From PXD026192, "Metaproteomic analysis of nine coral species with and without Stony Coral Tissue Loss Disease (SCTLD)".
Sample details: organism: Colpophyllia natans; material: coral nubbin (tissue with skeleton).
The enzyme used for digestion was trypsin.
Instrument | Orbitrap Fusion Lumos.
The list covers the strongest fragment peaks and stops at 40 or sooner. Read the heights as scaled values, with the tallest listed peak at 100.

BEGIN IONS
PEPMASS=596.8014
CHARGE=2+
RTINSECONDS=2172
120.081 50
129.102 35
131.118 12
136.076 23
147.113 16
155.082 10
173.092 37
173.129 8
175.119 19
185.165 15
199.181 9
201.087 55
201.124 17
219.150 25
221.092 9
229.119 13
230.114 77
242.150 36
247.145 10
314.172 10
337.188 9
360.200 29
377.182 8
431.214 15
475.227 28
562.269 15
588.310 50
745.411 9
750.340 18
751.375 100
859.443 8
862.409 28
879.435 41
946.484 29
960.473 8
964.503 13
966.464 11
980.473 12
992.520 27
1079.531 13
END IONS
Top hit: AELQYLDNAR [99%]
PTMs: none; Chemical formula: C51H81N15O18; Calculated mass: 1191.5884 Da; Precursor mass error: -0.1 ppm; Matched intensity: 55%; Bonds covered: 7 of 9; Precursor neutral mass: 1191.588 Da; Specificity: one end was not made by the enzyme
Annotated peaks:
136.076	immonium Y
173.092	a2
175.119	y1
201.087	b2
201.124	internal-LD-CO
229.119	internal-LD
242.150	internal-LQ
314.172	b3
360.200	y3
431.214	y7-H2O²⁺
475.227	y4
588.310	y5
751.375	y6
862.409	y7-NH3
879.435	y7
992.520	y8